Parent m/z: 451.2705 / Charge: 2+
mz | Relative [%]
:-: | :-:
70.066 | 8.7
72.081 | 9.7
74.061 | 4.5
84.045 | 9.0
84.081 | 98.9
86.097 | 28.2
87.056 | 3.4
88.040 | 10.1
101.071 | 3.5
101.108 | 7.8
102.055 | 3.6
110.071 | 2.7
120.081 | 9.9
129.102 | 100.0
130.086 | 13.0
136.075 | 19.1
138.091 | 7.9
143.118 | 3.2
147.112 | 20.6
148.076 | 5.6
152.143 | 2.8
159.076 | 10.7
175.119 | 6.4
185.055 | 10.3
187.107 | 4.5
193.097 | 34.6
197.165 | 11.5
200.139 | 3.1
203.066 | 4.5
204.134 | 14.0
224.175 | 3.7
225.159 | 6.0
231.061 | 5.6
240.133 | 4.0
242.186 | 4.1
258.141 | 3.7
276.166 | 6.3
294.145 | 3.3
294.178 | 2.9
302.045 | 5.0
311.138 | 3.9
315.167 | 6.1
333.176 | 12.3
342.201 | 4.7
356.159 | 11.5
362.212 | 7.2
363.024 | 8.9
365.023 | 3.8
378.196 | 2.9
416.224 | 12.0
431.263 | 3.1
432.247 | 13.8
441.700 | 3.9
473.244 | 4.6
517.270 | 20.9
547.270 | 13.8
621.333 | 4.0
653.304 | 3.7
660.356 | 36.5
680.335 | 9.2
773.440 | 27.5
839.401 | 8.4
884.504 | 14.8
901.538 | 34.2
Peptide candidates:
1. KLIDVE(cam)K (more likely than not)
Observed mass: 900.526 Da
Ion assignments: 129.102 -> y1-H2O, 84.081 -> Imm-K-NH3, 660.356 -> y5, 901.538 -> precursor, 86.097 -> Imm-L/I, 773.440 -> y6, 147.112 -> y1, 547.270 -> y4, 432.247 -> y3, 130.086 -> y1-NH3, 333.176 -> y2, 88.040 -> Imm-D, 72.081 -> Imm-V, 101.108 -> a1, 315.167 -> y2-H2O, 225.159 -> b2-NH3, 342.201 -> int LID, 242.186 -> b2, 224.175 -> b2-H2O

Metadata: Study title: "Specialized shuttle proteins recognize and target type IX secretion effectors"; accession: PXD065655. Species sampled: Flavobacterium johnsoniae. Sample details: strain: CJ1827 (streptomycin-resistant derivative of ATCC 17061); material: cell lysate; medium: Casitone Yeast Extract (CYE); extract: anti-GFP co-immunoprecipitation after DSSO cross-linking. The proteins were cleaved with trypsin. The instrument was Q Exactive Plus. Processing: isotope clusters collapsed and converted to charge 1; other peaks left as measured.